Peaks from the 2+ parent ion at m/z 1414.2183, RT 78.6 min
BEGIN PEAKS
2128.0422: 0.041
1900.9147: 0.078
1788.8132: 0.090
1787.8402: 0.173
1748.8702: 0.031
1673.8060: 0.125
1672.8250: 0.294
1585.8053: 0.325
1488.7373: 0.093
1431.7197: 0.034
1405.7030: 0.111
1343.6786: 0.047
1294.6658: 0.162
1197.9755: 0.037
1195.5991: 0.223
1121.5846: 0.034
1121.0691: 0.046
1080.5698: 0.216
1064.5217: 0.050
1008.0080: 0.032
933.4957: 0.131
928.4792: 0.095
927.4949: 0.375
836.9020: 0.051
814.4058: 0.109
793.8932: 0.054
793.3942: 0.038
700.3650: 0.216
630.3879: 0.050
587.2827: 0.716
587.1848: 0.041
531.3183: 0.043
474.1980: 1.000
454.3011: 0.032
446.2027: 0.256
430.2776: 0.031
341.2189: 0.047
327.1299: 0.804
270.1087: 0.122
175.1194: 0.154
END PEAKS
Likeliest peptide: (+26.02)-DGAGFLINLIDSPGHVDFSSEVTAALR 0.90
Backbone bonds with an ion: 21 of 26 | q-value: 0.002 | Organism: Homo sapiens | Residues the ladder does not order: G2-A3, S19-E21, A24-L26
Peak assignments: 175.1194 is y1, 430.2776 is y4, 531.3183 is y5, 630.3879 is y6, 933.4957 is y9, 1080.5698 is y10, 1195.5991 is y11, 1294.6658 is y12, 1431.7197 is y13, 1488.7373 is y14, 1585.8053 is y15, 793.3942 is y15^2, 1672.8250 is y16, 836.9020 is y16^2, 1787.8402 is y17, 1900.9147 is y18, 2128.0422 is y20, 1064.5217 is y20^2, 1121.0691 is y21^2, 1343.6786 is y26^2, 270.1087 is b3, 327.1299 is b4, 474.1980 is b5, 587.2827 is b6, 700.3650 is b7, 814.4058 is b8, 927.4949 is b9, 446.2027 is a5, 1405.7030 is precursor-17^2, 341.2189 is int. LIN, 454.3011 is int. LINL, 793.8932 is y15^2+i

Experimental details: The biological source of the sample is Homo sapiens. Sample conditions: run type: fraction series; material: kidney cortex biopsy, pooled; fraction: gel slice 08. Proteins were proteolysed with trypsin. Instrument used: Q Exactive HF.